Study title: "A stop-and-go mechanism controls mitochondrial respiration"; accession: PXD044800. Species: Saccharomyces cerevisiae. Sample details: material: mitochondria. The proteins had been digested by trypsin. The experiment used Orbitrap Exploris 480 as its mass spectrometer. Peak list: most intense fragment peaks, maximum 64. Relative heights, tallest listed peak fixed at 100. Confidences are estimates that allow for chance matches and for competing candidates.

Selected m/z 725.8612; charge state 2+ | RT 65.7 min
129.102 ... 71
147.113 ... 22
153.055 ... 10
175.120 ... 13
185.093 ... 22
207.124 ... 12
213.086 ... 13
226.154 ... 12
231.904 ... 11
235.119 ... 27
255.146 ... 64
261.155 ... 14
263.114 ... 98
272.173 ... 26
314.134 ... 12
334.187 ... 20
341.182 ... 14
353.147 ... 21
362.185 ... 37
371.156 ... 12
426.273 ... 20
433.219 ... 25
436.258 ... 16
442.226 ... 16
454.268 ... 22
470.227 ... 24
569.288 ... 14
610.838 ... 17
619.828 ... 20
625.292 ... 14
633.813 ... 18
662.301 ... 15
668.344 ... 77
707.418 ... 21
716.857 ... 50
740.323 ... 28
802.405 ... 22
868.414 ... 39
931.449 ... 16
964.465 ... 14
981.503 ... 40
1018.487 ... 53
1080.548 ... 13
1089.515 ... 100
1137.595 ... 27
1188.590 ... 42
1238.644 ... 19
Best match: DPTGVLKDNYSNK - 99%
Modifications: none
Calculated monoisotopic mass: 1449.7100 Da
Precursor error: -1.5 ppm
Protein: PUP1 protein homolog (YIL077C, P40508)
Organism: Saccharomyces cerevisiae
Neutral mass: 1449.708 Da
Order taken from the database: N9-S11
Interpreted peaks:
129.102 ... 71 y1-H2O
147.113 ... 22 y1
153.055 ... 10 ?
175.120 ... 13 ?
185.093 ... 22 a2
207.124 ... 12 ?
213.086 ... 13 b2
226.154 ... 12 ?
231.904 ... 11 ?
235.119 ... 27 ?
255.146 ... 64 ?
261.155 ... 14 y2
263.114 ... 98 ?
272.173 ... 26 ?
314.134 ... 12 b3
334.187 ... 20 ?
341.182 ... 14 ?
353.147 ... 21 b4-H2O
362.185 ... 37 ?
371.156 ... 12 b4
426.273 ... 20 ?
433.219 ... 25 ?
436.258 ... 16 ?
442.226 ... 16 a5
454.268 ... 22 ?
470.227 ... 24 b5
569.288 ... 14 y10++
610.838 ... 17 ?
619.828 ... 20 y11++
625.292 ... 14 y5
633.813 ... 18 ?
662.301 ... 15 ?
668.344 ... 77 y12++
707.418 ... 21 ?
716.857 ... 50 precursor-H2O++
740.323 ... 28 y6
802.405 ... 22 ?
868.414 ... 39 y7
931.449 ... 16 ?
964.465 ... 14 y8-NH3
981.503 ... 40 y8
1018.487 ... 53 ?
1080.548 ... 13 y9
1089.515 ... 100 ?
1137.595 ... 27 y10
1188.590 ... 42 ?
1238.644 ... 19 y11